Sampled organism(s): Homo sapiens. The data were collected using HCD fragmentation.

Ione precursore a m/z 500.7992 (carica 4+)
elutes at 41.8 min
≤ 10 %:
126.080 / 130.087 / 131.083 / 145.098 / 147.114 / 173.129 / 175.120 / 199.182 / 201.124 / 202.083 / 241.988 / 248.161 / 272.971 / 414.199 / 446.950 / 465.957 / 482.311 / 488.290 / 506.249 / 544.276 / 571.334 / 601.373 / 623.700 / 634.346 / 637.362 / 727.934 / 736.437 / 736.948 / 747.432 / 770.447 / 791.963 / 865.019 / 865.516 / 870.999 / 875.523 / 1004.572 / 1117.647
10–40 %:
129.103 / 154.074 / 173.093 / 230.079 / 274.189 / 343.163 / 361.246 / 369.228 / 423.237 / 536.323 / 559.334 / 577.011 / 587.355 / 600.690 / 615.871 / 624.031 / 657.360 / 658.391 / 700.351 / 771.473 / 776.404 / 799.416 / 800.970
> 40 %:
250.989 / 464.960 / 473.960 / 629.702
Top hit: ISAKEQIILEKLKETEK
Match probability: 0.99
Formula: C89H158N22O29 | Calculated mass: 1999.1565 Da | Precursor error: +5.6 ppm | Matched intensity: 33% | Protein match: PALM2-AKAP2 fusion protein (PALM2AKAP2, Q9Y2D5) | Taxon: Homo sapiens
Fragment ions:
129.103,y1-H2O
130.087,y1-NH3
147.114,y1
173.129,a2
201.124,b2
506.249,y4
559.334,y9(2+)
577.011,y14(3+)
600.690,y15(3+)
615.871,y10(2+)
629.702,y16(3+)
634.346,y5
657.360,b6
727.934,y12-NH3(2+)
736.437,y12(2+)
747.432,y6
770.447,b7
791.963,y13-H2O(2+)
800.970,y13(2+)
865.019,y14(2+)
865.516,b8-H2O
875.523,y7
1004.572,y8
1117.647,y9